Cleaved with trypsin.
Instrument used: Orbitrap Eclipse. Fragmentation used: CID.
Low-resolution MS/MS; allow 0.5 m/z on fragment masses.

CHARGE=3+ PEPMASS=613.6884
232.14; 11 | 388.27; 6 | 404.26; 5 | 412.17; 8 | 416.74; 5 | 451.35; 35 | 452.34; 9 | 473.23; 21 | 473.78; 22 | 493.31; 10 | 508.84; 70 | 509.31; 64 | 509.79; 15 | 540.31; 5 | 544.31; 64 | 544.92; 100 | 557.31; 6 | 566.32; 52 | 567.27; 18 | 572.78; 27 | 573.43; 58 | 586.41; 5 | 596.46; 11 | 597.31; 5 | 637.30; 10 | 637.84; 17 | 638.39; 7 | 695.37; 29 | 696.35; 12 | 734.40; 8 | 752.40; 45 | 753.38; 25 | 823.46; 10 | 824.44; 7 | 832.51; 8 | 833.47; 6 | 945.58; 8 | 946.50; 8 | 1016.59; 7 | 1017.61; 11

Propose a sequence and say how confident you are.
(tmtpro)-EVWLLAAGEDK(tmtpro) (99%)

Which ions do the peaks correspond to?
508.84 b6²⁺
544.31 b7²⁺
566.32 y2
752.40 y4
451.35 y1
695.37 y3
572.78 b8²⁺
753.38 y4+i
473.78 b5²⁺
567.27 y2+i
637.84 b9²⁺
696.35 y3+i
823.46 y5
452.34 y1+i
734.40 y4-H2O
832.51 b4
945.58 b5
412.17 y5²⁺
1016.59 b6
416.74 b4²⁺